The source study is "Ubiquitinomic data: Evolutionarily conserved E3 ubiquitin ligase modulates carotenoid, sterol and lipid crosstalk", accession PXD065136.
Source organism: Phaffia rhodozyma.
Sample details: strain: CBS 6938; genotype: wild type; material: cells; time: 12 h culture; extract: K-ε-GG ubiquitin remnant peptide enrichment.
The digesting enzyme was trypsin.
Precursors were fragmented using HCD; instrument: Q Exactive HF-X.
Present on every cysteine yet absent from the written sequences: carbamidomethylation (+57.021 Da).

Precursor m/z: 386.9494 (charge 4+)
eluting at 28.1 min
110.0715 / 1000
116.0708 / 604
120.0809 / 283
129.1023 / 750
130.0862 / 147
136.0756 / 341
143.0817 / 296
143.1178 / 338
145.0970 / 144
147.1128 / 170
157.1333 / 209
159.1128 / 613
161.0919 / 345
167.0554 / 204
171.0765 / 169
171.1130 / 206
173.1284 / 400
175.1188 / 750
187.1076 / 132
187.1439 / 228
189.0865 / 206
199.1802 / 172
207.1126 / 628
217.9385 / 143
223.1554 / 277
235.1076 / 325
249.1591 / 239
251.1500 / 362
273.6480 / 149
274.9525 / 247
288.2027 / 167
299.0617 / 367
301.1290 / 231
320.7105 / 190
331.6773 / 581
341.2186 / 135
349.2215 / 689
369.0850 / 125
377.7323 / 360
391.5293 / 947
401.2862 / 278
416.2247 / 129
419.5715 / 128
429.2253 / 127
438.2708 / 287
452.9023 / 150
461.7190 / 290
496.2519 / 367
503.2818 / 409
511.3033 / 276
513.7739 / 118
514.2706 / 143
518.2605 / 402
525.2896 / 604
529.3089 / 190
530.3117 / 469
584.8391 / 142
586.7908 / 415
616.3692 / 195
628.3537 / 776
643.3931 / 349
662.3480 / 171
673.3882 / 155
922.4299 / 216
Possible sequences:
1. STALHIMEHGGHVR - confident, 99%
Formula: C65H105N23O19S | Mass error: +0.5 ppm | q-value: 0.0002 | From protein: Mitochondrial ribosomal protein MRP17 (A0A0F7SJV9) | Protein positions: 25-38 | Taxon: Phaffia rhodozyma | Stretches of unproven order: S1-T2, M7-E8, G10-V13
Assignments:
- imm. H, 110.0715
- a2, 161.0919
- b2-H2O, 171.0765
- y1, 175.1188
- b2, 189.0865
- y6(2+), 331.6773
- y10(3+), 391.5293
- y11(3+), 429.2253
- y12(3+), 452.9023
- y8(2+), 461.7190
- y9(2+), 518.2605
- y5, 525.2896
- y10(2+), 586.7908
- y6, 662.3480
- y8, 922.4299